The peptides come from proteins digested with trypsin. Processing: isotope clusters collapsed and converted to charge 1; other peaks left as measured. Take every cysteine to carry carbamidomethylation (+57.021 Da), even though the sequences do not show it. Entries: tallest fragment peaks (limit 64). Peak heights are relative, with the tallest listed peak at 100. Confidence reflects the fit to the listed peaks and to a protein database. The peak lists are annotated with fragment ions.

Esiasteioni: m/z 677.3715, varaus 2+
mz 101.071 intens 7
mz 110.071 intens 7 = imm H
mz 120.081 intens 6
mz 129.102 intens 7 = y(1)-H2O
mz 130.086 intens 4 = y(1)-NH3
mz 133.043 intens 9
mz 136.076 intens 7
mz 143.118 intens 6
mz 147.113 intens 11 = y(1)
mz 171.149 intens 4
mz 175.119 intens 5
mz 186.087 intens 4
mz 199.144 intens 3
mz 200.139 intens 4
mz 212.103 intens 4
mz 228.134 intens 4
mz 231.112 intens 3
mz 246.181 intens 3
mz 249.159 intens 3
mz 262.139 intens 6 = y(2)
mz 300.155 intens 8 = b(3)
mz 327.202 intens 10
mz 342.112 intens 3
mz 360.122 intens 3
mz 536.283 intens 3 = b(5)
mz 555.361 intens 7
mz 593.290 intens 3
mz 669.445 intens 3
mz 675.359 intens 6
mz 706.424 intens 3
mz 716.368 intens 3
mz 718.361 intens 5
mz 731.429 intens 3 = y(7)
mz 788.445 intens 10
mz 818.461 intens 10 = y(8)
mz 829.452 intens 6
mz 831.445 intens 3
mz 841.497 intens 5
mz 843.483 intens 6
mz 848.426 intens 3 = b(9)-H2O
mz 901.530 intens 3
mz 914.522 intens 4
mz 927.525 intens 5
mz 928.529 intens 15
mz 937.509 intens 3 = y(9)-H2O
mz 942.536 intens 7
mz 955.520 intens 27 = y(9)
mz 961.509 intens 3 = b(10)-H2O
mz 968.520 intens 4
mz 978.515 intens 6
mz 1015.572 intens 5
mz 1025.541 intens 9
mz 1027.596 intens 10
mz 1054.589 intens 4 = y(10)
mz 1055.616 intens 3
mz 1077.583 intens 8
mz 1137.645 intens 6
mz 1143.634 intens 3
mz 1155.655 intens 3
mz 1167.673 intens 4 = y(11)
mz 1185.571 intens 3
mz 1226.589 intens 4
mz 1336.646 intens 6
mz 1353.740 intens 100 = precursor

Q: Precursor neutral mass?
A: The calculation (m/z − 1.00728) × 2 returns 1352.728 Da.

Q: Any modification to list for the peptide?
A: No, none to report.

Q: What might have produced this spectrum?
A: {"ADLVHSAATLLDK": "very strong"}

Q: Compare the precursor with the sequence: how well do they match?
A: Theoretical m/z 677.3723; mass error -1.1 ppm.

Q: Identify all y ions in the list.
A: y1, y2, y7, y8, y9, y10 and y11.